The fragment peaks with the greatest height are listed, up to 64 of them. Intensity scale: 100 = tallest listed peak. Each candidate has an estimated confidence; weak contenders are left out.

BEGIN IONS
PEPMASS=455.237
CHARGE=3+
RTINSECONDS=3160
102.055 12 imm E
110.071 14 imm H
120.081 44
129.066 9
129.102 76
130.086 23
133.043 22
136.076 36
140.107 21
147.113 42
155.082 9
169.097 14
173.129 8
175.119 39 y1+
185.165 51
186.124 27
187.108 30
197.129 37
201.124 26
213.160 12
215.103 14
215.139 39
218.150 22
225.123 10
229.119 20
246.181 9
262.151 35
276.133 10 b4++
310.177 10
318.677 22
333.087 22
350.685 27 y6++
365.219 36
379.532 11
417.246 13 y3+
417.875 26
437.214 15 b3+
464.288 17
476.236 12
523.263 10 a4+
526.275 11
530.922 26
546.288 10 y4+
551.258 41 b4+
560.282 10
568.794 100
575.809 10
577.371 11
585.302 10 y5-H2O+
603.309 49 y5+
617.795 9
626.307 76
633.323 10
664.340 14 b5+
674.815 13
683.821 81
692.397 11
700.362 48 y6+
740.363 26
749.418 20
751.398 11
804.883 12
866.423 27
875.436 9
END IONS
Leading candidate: K[Propionyl]DHNIPGELER
Match probability: 70%
Could also be: [Propionyl]-KDHNIPGELER - 5%; anything else - 25%

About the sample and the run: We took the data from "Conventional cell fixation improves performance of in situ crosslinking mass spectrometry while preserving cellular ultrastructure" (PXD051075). The study's record names Escherichia coli and Homo sapiens. The sample: strain: A549; material: cells; treatment: 4% formaldehyde fixation; dose: 1 mM labeling reagent; time: 30 min labeling; medium: Ham's F-12K with 10% FBS. The enzyme used for digestion was trypsin. These are HCD spectra acquired on Orbitrap Eclipse.